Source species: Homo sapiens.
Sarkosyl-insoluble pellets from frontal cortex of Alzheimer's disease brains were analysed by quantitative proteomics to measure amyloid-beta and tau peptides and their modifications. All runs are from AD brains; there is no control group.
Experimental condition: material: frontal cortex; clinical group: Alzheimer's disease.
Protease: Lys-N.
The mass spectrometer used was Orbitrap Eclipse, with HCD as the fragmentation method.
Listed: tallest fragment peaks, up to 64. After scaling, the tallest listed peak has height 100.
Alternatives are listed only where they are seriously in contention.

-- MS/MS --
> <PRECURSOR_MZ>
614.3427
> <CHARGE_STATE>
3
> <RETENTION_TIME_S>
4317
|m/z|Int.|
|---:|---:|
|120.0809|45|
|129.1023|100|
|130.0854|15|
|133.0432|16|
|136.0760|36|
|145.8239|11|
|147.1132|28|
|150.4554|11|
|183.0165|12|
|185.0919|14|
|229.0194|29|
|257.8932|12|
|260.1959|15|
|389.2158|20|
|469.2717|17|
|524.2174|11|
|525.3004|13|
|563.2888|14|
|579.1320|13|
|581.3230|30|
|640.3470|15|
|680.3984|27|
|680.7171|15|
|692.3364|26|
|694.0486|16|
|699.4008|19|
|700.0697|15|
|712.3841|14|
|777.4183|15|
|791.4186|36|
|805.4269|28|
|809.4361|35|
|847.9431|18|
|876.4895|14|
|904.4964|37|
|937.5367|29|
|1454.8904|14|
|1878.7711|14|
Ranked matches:
  KRYDEIVKEVSAYIK (prob. 0.99)
PTMs: none
Chemical formula: C84H137N21O25
Share of listed intensity explained: 60%
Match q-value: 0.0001
From protein: Elongation factor 1-alpha 2 (EEF1A2, Q05639)
Species: Homo sapiens
Residues the ladder does not order: K1-D4, S11-Y13
Identified fragments: 129.1023 [y1-H2O], 130.0854 [y1-NH3], 136.0760 [imm. Y], 147.1132 [y1], 260.1959 [y2], 469.2717 [y8++], 563.2888 [b4], 581.3230 [y5], 680.3984 [y6], 692.3364 [b5], 791.4186 [b13++], 805.4269 [b6], 809.4361 [y7], 847.9431 [b14++], 876.4895 [a7], 904.4964 [b7], 937.5367 [y8]